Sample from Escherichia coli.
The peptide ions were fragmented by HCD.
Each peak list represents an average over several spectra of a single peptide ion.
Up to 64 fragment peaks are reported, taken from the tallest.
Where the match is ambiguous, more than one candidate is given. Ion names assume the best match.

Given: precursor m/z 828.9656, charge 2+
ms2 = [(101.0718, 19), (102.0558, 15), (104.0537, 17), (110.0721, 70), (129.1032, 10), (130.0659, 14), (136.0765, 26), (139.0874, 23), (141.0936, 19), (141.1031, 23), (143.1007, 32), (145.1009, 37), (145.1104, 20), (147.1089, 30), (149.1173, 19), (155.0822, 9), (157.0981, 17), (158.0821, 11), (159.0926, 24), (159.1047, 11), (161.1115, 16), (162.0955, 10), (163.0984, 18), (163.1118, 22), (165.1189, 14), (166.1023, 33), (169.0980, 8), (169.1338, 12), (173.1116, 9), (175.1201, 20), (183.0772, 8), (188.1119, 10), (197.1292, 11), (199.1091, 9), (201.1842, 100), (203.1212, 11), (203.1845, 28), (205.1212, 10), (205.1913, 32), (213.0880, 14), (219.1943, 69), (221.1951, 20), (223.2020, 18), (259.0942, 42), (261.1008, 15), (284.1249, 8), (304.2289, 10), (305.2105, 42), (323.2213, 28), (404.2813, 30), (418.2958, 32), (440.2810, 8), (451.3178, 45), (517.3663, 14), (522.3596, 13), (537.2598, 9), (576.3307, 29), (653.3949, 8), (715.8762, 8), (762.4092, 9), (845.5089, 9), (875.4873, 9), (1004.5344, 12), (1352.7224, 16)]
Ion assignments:
m/z 451.3178: y1 +K[iTRAQ8plex]
m/z 522.3596: y2 +A
m/z 653.3949: y3 +M
m/z 404.2813: b1 +[iTRAQ8plex]-V
m/z 576.3307: b3 +GD
m/z 762.4092: b4 +W
m/z 875.4873: b5 +L
m/z 1004.5344: b6 +E
m/z 102.0558: E immonium
m/z 104.0537: M immonium
m/z 159.0926: W immonium
m/z 305.2105: whole tag
Candidate: [iTRAQ8plex]-VGDWLEMAK[iTRAQ8plex]
Reliability: strong
Formula: C61[13C]14H121N17[15N]2O20S; Calculated monoisotopic mass: 1655.9166 Da; Bonds covered: 7 of 8; Taxon: Escherichia coli; Stretches of unproven order: G2-D3